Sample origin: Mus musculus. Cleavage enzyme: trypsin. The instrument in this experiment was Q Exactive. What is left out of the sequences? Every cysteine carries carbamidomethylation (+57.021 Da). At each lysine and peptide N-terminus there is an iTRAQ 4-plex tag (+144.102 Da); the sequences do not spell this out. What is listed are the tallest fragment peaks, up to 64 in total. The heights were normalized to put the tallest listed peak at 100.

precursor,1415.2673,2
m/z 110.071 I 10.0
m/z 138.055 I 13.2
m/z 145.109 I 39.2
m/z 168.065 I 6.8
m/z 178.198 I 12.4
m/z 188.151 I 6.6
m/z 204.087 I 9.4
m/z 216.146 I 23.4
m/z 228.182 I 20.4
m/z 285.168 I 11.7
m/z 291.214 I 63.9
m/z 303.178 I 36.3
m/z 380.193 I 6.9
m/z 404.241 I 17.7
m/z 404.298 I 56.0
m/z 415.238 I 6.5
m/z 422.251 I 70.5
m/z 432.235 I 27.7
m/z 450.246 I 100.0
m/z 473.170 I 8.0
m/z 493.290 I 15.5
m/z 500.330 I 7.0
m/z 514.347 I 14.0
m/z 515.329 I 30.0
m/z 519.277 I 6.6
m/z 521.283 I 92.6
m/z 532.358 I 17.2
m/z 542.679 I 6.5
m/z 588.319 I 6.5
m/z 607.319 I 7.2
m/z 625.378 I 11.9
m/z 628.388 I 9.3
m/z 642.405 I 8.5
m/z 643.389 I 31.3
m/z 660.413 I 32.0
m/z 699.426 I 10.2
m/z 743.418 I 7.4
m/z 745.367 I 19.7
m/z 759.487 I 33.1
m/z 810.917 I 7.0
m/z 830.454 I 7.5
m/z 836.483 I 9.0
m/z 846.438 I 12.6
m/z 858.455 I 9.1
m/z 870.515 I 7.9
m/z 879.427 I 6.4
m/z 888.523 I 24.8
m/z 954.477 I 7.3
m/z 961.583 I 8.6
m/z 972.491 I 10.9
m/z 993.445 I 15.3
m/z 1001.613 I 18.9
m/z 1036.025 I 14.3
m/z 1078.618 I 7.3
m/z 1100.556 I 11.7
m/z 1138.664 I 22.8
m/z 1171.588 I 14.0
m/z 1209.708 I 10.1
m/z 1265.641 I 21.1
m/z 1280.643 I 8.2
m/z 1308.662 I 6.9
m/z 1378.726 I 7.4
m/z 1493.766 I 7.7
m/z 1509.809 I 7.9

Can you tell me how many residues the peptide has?
Residues: 21.

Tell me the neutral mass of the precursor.
Evaluating 2 × (m/z − 1.00728) gives 2828.520 Da.

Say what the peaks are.
291.214 is y1 +K, 404.298 is y2 +L, 532.358 is y3 +Q, 660.413 is y4 +Q, 759.487 is y5 +V, 888.523 is y6 +E, 1001.613 is y7 +L, 1138.664 is y8 +H, 1209.708 is y9 +A, 216.146 is b1 +A, 303.178 is b2 +S, 450.246 is b3 +F, 521.283 is b4 +A, 993.445 is b8, 1265.641 is b9 +K, 1378.726 is b10 +L, 810.917 is b12²⁺ +NQ, 846.438 is b13²⁺ +A, 1036.025 is b16²⁺ +HLE, 514.347 is y3-H2O, 515.329 is y3-NH3, 642.405 is y4-H2O, 643.389 is y4-NH3, 870.515 is y6-H2O, 285.168 is b2-H2O, 432.235 is b3-H2O, 188.151 is a1, 422.251 is a3, 493.290 is a4, 380.193 is int HLE, 473.170 is int PMED, 500.330 is int KLN, 628.388 is int KLNQ, 745.367 is int PMEDK, 858.455 is int PMEDKL, 110.071 is immonium H, 145.109 is whole tag

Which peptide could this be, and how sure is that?
ASFAPMEDKLNQAHLEVQQLK (0.99)

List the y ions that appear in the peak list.
y1, y2, y3, y4, y5, y6, y7, y8 and y9.